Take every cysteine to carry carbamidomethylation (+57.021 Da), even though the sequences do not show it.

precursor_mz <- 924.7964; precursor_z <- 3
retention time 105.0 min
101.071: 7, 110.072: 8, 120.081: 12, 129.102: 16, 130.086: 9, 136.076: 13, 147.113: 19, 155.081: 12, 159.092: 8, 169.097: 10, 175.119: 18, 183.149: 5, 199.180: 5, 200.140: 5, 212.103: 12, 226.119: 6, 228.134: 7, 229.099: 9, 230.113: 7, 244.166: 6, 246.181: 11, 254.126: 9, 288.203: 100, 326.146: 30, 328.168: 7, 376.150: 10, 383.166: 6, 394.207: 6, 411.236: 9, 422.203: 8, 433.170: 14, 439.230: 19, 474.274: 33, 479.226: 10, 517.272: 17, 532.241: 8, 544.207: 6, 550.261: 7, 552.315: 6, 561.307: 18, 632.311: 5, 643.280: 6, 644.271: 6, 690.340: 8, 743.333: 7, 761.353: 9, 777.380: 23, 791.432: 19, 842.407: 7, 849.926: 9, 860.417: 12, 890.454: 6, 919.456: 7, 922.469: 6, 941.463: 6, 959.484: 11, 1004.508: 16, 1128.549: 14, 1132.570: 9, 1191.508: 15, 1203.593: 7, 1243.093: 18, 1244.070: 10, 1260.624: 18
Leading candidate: NREILEESLRLLDEEEATDNDLR (prob. 0.60); else anything else (prob. 0.40)
Observed mass: 2771.367 Da
What each peak is: 175.119: y1, 288.203: y2, 517.272: y4, 1191.508: y10, 791.432: b13 2+, 1128.549: b19 2+, 1243.093: b21 2+, 254.126: b2-NH3, 383.166: b3-NH3

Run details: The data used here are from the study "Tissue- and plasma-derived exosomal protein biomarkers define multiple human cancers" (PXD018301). The study covers Homo sapiens and Mus musculus. Experimental condition: strain: Pan02 (pancreatic cancer cell line); material: exosomes from cell culture supernatant; extract: sequential ultracentrifugation, tryptic digest. Enzymatic digestion was performed using trypsin. The fragmentation method was HCD.